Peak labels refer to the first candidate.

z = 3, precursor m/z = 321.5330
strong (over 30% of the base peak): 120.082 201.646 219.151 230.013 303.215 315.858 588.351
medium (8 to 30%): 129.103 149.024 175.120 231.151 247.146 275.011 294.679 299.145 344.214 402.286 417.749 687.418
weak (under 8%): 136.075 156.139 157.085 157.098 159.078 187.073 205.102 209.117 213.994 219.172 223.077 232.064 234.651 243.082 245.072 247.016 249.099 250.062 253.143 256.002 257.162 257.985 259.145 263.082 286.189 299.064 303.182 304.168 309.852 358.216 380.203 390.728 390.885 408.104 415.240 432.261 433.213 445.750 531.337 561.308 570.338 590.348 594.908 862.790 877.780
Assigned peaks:
m/z 588.35: y5
m/z 219.15: FV-CO internal
m/z 120.08: imm(F)
m/z 315.86: parent-NH3(3+)
m/z 303.22: y2
m/z 201.65: y3(2+)
m/z 344.21: y6(2+)
m/z 417.75: y7(2+)
m/z 129.10: VG-CO internal
m/z 175.12: y1
m/z 294.68: y5(2+)
m/z 402.29: y3
m/z 687.42: y6
m/z 247.15: FV internal
m/z 259.15: b2-NH3
m/z 415.24: b4-NH3
m/z 570.34: y5-H2O
m/z 257.16: y4-H2O(2+)
m/z 432.26: b4
m/z 358.22: b3-NH3
m/z 561.31: b5
m/z 286.19: y2-NH3
m/z 433.21: FVGE internal
m/z 157.10: VG internal
m/z 304.17: FVG internal
m/z 187.07: GE internal
m/z 159.08: GE-CO internal
Top candidate: KFVGEVKR
Confidence: high
Intensity explained: 72%
Backbone bonds with an ion: 7 of 7
Protein: V-type proton ATPase 116 kDa subunit a 2 (ATP6V0A2, Q9Y487)
Species: Homo sapiens

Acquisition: Sample origin: Homo sapiens. Digestion of the proteins employed trypsin. MS2 fragmentation method: HCD.